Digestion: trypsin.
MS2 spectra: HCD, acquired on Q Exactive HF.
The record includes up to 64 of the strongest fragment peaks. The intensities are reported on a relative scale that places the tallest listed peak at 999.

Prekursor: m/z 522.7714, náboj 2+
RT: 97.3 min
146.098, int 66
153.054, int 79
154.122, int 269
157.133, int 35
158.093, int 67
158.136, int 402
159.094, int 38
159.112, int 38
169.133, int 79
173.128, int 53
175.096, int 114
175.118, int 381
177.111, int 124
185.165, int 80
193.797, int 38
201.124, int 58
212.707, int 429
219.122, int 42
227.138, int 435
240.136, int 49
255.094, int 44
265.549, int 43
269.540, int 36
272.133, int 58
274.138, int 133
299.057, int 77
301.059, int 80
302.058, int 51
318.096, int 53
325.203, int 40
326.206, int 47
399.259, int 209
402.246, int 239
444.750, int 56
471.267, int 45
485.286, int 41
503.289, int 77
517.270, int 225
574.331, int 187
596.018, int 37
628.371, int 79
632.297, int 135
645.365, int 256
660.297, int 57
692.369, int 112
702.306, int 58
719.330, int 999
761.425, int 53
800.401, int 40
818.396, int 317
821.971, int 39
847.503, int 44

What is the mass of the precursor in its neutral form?
A neutral mass of 1043.528 Da follows from (m/z − 1.00728) × 2.

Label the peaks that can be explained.
ion	m/z
y1-17	158.093
y1	175.118
b2	227.138
y2-17	272.133
b3	326.206
y3	402.246
y4	517.270
y5	632.297
y6-17	702.306
y6	719.330
y7	818.396

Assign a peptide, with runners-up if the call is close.
[Acetyl]-ALVSDDLNR, 99%

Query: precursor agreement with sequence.
Since the calculated m/z is 522.7696, the error works out to +3.4 ppm.

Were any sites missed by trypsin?
The peptide contains none.